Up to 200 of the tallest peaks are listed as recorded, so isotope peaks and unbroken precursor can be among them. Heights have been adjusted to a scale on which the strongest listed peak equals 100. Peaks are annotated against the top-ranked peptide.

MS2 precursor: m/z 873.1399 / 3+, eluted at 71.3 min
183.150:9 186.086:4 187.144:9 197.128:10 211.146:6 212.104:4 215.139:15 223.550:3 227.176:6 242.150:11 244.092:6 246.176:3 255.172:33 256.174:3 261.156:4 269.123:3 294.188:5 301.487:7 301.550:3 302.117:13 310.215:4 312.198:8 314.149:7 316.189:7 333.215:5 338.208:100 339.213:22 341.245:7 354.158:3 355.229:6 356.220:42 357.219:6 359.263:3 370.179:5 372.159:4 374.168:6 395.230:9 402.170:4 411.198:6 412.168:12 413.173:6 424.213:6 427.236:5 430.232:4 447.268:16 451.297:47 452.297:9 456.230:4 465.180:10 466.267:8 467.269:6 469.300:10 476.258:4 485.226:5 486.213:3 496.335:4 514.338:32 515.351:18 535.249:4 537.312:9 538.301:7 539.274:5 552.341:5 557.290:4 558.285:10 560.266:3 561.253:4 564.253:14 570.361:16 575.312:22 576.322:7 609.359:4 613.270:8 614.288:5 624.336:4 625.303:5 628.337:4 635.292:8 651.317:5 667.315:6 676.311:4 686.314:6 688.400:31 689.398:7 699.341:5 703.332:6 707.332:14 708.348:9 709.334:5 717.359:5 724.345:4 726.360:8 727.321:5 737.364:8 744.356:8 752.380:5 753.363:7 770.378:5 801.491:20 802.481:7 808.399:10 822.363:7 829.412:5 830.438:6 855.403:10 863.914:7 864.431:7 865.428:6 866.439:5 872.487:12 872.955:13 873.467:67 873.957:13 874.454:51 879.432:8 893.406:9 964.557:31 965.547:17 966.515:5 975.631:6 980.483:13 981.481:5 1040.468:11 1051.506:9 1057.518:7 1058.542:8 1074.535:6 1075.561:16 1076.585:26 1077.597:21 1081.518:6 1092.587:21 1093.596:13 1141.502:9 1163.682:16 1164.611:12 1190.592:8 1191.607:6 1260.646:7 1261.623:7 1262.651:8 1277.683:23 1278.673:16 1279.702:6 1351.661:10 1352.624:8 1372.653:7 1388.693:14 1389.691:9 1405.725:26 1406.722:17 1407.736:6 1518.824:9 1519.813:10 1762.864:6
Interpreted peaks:
246.176: y2 +VK
333.215: y3 +S
575.312: y5 +QN
688.400: y6 +L
801.491: y7 +L
964.557: y8 +Y
1092.587: y9 +Q
1277.683: y11 +NA
1405.725: y12 +Q
1518.824: y13 +I
255.172: b2 +(fo)-II
356.220: b3 +T
469.300: b4 +I
316.189: y3-NH3
430.232: y4-NH3
558.285: y5-NH3
1075.561: y9-NH3
538.301: y9-NH3^2+
1260.646: y11-NH3
1388.693: y12-NH3
338.208: b3-H2O
451.297: b4-H2O
552.341: b5-H2O
609.359: b6-H2O
227.176: a2
186.086: internal NA
187.144: internal IT-CO
197.128: internal IT-H2O
215.139: internal IT
242.150: internal QI
244.092: internal QD
256.174: b2 isotope
339.213: b3-H2O isotope
452.297: b4-H2O isotope
689.398: y6 isotope
1093.596: y9 isotope
1389.691: y12-NH3 isotope
1406.722: y12 isotope
1407.736: y12 2nd isotope
Hits:
1. (fo)-IITITGTQDQIQNAQYLLQNSVK (prob. 90%)
PTMs: formylation on the N-terminus
Elemental formula: C114H189N31O39
Precursor mass error: +8.4 ppm
Explained intensity: 39%
Protein match: Heterogeneous nuclear ribonucleoprotein K (HNRNPK, P61978)
Residues: 434-456
Measured neutral mass: 2616.398 Da
Residues the ladder does not order: I1-I2, T5-Q10, N13-A14, Q19-N20, V22-K23

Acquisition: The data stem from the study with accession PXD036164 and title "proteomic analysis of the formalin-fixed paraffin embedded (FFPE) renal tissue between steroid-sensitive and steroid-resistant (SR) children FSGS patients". The sample is from Homo sapiens. The peptides result from digestion with trypsin. How were the spectra acquired? On Q Exactive HF, using HCD.